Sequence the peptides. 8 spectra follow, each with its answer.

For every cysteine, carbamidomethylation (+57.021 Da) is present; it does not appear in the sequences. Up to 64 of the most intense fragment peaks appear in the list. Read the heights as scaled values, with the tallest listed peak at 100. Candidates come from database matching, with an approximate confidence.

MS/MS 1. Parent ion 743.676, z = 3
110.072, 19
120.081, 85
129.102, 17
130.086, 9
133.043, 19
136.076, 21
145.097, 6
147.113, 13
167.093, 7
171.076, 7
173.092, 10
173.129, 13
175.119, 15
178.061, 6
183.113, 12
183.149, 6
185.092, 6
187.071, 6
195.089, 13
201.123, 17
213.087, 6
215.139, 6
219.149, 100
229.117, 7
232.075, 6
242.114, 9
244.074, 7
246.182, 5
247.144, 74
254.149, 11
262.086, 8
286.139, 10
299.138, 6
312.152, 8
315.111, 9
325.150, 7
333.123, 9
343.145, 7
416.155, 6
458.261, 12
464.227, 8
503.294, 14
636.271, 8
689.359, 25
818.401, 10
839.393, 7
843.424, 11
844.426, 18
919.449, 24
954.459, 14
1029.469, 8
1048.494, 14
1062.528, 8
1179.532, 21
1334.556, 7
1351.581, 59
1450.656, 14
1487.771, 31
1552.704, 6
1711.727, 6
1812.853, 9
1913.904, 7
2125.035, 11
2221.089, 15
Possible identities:
1) VFVTACTVGDMETEGEGNGKK | 99%
PTMs: only the fixed ones
What each peak is: 120.081 [F immonium] | 129.102 [y1-H2O] | 130.086 [y1-NH3] | 133.043 [C(cam) immonium] | 145.097 [int. TA-CO] | 147.113 [y1] | 173.092 [int. TA] | 173.129 [int. VT-CO] | 183.113 [int. VT-H2O] | 187.071 [int. EG] | 201.123 [int. VT] | 219.149 [a2] | 232.075 [int. AC] | 244.074 [int. CT-H2O] | 247.144 [b2] | 262.086 [int. CT] | 315.111 [int. TAC-H2O] | 333.123 [int. TAC] | 503.294 [y5] | 689.359 [y7] | 818.401 [y8] | 919.449 [y9] | 1048.494 [y10] | 1179.532 [y11] | 1334.556 [y13-NH3] | 1351.581 [y13] | 1450.656 [y14] | 1711.727 [y16]

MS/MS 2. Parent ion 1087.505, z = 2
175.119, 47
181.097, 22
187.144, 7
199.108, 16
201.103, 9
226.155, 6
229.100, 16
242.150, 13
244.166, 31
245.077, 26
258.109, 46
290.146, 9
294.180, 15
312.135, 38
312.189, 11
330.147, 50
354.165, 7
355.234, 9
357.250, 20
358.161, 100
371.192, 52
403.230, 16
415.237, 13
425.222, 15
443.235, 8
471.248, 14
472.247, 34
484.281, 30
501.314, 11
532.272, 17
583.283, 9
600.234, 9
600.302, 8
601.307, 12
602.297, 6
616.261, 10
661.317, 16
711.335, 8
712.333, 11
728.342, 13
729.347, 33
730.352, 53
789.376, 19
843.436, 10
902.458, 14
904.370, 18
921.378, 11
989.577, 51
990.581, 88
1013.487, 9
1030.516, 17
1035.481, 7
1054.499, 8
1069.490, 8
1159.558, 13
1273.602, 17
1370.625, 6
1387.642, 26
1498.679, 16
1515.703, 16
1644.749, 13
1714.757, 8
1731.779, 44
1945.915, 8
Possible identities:
1) MPTISEQNNEQLQEELDR | 99%
PTMs: none
What each peak is: 175.119 [y1] | 201.103 [a2] | 229.100 [b2] | 290.146 [y2] | 294.180 [int. PTI-H2O] | 312.135 [b3-H2O] | 312.189 [int. PTI] | 330.147 [b3] | 358.161 [int. ELD] | 371.192 [int. EQL] | 403.230 [y3] | 415.237 [a4] | 425.222 [b4-H2O] | 443.235 [b4] | 532.272 [y4] | 661.317 [y5] | 789.376 [y6] | 902.458 [y7] | 1013.487 [y8-NH3] | 1030.516 [y8] | 1159.558 [y9] | 1273.602 [y10] | 1370.625 [y11-NH3] | 1387.642 [y11] | 1498.679 [y12-NH3] | 1515.703 [y12] | 1644.749 [y13] | 1714.757 [y14-NH3] | 1731.779 [y14] | 1945.915 [y16]

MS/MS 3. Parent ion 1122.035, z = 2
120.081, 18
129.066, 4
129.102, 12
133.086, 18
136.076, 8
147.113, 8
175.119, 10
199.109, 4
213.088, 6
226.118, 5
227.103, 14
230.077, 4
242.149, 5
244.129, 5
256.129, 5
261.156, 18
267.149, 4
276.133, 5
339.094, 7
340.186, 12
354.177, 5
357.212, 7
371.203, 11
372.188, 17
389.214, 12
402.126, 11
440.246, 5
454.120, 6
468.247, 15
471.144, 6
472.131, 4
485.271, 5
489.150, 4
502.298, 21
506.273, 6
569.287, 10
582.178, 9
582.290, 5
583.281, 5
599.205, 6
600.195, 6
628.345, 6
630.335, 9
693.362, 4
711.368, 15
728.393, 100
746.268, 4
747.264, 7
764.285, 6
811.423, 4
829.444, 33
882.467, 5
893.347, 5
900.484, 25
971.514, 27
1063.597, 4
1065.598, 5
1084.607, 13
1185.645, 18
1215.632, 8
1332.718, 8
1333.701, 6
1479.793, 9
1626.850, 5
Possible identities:
1) DDNGSQFFFTLAATPELQNK | 99%
PTMs: none
What each peak is: 120.081 [F immonium] | 129.102 [y1-H2O] | 147.113 [y1] | 199.109 [int. TP] | 227.103 [int. PE] | 230.077 [int. DN] | 242.149 [int. LQ] | 244.129 [y2-NH3] | 261.156 [y2] | 276.133 [int. QF] | 340.186 [int. PEL] | 357.212 [int. TLAA] | 371.203 [y3-H2O] | 372.188 [y3-NH3] | 389.214 [y3] | 402.126 [b4] | 468.247 [int. PELQ] | 471.144 [b5-H2O] | 472.131 [b5-NH3] | 485.271 [y4-NH3] | 502.298 [y4] | 582.290 [int. PELQN] | 599.205 [b6-H2O] | 600.195 [b6-NH3] | 711.368 [y6-NH3] | 728.393 [y6] | 746.268 [b7-H2O] | 747.264 [b7-NH3] | 764.285 [b7] | 829.444 [y7] | 882.467 [y8-H2O] | 893.347 [b8-H2O] | 900.484 [y8] | 971.514 [y9] | 1084.607 [y10] | 1185.645 [y11] | 1332.718 [y12] | 1479.793 [y13] | 1626.850 [y14]

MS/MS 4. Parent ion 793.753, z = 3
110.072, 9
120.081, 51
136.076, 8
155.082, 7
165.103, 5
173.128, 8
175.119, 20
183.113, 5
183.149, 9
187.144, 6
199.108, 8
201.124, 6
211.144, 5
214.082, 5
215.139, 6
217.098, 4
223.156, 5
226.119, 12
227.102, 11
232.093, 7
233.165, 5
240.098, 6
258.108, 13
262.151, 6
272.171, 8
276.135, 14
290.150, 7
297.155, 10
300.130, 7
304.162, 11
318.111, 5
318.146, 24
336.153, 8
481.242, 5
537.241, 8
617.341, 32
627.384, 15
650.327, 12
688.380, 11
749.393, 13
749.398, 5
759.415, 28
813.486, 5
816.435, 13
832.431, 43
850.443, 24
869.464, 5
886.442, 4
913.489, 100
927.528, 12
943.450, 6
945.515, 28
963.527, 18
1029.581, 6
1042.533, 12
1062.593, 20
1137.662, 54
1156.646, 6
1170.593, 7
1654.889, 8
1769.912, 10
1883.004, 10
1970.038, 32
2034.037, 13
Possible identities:
1) HIGNDIVTIVFQEPGAAPFTPR | 99%
PTMs: none
What each peak is: 110.072 [H immonium] | 120.081 [F immonium] | 155.082 [int. PG] | 173.128 [int. VT-CO] | 175.119 [y1] | 183.113 [int. VT-H2O] | 187.144 [int. TI-CO] | 199.108 [int. TP] | 201.124 [int. VT] | 215.139 [int. TI] | 223.156 [a2] | 226.119 [int. PGA] | 227.102 [int. EP] | 240.098 [int. QE-H2O] | 258.108 [int. QE] | 272.171 [y2] | 276.135 [int. FQ] | 297.155 [int. PGAA] | 537.241 [b5] | 617.341 [y5] | 650.327 [b6] | 688.380 [y6] | 749.393 [b7] | 759.415 [y7] | 816.435 [y8] | 832.431 [b8-H2O] | 850.443 [b8] | 913.489 [y9] | 945.515 [b9-H2O] | 963.527 [b9] | 1042.533 [y10] | 1062.593 [b10] | 1170.593 [y11]

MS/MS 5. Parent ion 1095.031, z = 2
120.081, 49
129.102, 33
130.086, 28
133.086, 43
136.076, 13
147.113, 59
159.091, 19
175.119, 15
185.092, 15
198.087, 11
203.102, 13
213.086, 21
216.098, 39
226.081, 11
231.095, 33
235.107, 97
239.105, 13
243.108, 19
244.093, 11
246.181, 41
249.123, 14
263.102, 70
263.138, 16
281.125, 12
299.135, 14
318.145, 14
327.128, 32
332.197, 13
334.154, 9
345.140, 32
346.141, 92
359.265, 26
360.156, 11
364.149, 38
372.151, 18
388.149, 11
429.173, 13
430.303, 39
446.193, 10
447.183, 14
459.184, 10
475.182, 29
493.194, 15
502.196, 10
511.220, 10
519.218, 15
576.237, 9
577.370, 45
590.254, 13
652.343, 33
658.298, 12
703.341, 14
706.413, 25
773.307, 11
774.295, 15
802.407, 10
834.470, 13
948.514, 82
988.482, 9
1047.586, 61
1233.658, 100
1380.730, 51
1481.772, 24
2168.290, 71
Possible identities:
1) DFTENTTFWVNQEFALVK | 99%
PTMs: none
What each peak is: 120.081 [F immonium] | 129.102 [y1-H2O] | 130.086 [y1-NH3] | 147.113 [y1] | 159.091 [W immonium] | 185.092 [int. TT-H2O] | 198.087 [int. NT-H2O] | 203.102 [int. TT] | 216.098 [int. NT] | 226.081 [int. EN-H2O] | 235.107 [a2] | 243.108 [int. NQ] | 244.093 [int. EN] | 246.181 [y2] | 249.123 [int. FT] | 263.102 [b2] | 327.128 [int. TEN-H2O] | 332.197 [int. FAL] | 334.154 [int. FW] | 345.140 [int. TEN] | 346.141 [b3-H2O] | 359.265 [y3] | 364.149 [b3] | 372.151 [int. NQE] | 430.303 [y4] | 475.182 [b4-H2O] | 493.194 [b4] | 519.218 [int. NQEF] | 577.370 [y5] | 706.413 [y6] | 834.470 [y7] | 948.514 [y8] | 1047.586 [y9] | 1233.658 [y10] | 1380.730 [y11] | 1481.772 [y12]

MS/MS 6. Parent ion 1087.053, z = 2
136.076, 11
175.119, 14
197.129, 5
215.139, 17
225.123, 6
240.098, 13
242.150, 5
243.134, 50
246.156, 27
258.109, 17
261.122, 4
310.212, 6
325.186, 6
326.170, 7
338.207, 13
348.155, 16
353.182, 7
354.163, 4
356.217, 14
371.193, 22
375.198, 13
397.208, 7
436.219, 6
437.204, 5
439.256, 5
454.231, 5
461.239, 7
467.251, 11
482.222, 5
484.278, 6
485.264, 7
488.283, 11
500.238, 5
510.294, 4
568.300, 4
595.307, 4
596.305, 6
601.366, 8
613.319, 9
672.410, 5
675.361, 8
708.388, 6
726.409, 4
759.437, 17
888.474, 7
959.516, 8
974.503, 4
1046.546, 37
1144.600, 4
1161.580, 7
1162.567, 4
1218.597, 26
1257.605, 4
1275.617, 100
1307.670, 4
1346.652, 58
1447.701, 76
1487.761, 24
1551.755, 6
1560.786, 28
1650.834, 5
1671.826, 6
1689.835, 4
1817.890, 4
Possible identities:
1) ELIEQLTAGGDSAESALLEAR | 99%
PTMs: none
What each peak is: 175.119 [y1] | 215.139 [a2] | 225.123 [b2-H2O] | 240.098 [int. EQ-H2O] | 242.150 [int. QL] | 243.134 [b2] | 246.156 [y2] | 258.109 [int. EQ] | 338.207 [b3-H2O] | 353.182 [int. IEQ-H2O] | 356.217 [b3] | 371.193 [int. IEQ] | 375.198 [y3] | 467.251 [b4-H2O] | 484.278 [int. LIEQ] | 485.264 [b4] | 488.283 [y4] | 595.307 [b5-H2O] | 601.366 [y5] | 613.319 [b5] | 672.410 [y6] | 708.388 [b6-H2O] | 726.409 [b6] | 759.437 [y7] | 888.474 [y8] | 959.516 [y9] | 1046.546 [y10] | 1161.580 [y11] | 1218.597 [y12] | 1257.605 [y13-H2O] | 1275.617 [y13] | 1346.652 [y14] | 1447.701 [y15] | 1560.786 [y16] | 1671.826 [y17-NH3] | 1817.890 [y18]

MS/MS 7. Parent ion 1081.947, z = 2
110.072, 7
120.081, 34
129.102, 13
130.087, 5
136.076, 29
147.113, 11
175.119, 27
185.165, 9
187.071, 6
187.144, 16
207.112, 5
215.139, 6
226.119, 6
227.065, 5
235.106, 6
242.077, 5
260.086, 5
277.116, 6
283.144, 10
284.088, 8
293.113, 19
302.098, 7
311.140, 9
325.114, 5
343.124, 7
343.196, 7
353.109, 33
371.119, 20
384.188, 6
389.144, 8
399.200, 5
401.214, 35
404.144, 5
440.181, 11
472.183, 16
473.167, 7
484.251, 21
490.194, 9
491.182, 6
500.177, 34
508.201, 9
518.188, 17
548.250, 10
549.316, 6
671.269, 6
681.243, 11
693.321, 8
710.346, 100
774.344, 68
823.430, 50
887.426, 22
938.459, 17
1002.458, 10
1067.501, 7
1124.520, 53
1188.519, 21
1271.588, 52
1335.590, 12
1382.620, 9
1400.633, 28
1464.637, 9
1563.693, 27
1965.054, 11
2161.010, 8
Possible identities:
1) EDGSFYEFGEDIPEM[Oxidation]PER | 99%
PTMs: oxidation on M15
What each peak is: 120.081 [F immonium] | 136.076 [Y immonium] | 175.119 [y1] | 227.065 [b2-H2O] | 242.077 [int. DGS-H2O] | 260.086 [int. DGS] | 284.088 [b3-H2O] | 302.098 [b3] | 371.119 [b4-H2O] | 384.188 [y3-NH3] | 401.214 [y3] | 440.181 [int. FYE] | 484.251 [y4-CH4SO] | 518.188 [b5-H2O] | 548.250 [y4] | 710.346 [y6-CH4SO] | 774.344 [y6] | 823.430 [y7-CH4SO] | 887.426 [y7] | 938.459 [y8-CH4SO] | 1002.458 [y8] | 1067.501 [y9-CH4SO] | 1124.520 [y10-CH4SO] | 1188.519 [y10] | 1271.588 [y11-CH4SO] | 1335.590 [y11] | 1400.633 [y12-CH4SO] | 1464.637 [y12] | 1563.693 [y13-CH4SO]

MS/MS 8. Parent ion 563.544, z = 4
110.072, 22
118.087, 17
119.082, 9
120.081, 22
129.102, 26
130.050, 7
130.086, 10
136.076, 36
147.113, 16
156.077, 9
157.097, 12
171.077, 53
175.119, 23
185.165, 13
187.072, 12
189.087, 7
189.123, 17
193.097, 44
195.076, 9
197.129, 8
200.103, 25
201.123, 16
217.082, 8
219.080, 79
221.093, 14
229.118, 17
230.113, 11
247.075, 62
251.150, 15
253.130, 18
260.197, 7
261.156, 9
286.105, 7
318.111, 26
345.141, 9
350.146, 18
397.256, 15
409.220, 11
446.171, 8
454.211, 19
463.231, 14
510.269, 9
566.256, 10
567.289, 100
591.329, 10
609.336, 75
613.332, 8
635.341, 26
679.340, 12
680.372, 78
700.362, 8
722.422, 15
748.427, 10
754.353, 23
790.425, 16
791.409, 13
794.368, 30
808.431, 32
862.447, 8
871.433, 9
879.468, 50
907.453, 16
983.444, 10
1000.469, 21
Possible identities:
1) IVRDESNGELDTSLLPDHLK | 90%
PTMs: none
What each peak is: 110.072 [H immonium] | 129.102 [y1-H2O] | 130.086 [y1-NH3] | 147.113 [y1] | 185.165 [a2] | 260.197 [y2] | 397.256 [y3] | 591.329 [y5-H2O] | 609.336 [y5] | 613.332 [b5] | 700.362 [b6] | 722.422 [y6] | 871.433 [b8] | 983.444 [b9-NH3] | 1000.469 [b9]

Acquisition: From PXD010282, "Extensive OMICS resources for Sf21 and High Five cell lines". Species in the dataset: Spodoptera frugiperda and Trichoplusia ni. Digestion protease: trypsin. Fragments with a clear isotope pattern were recalculated as singly charged ions.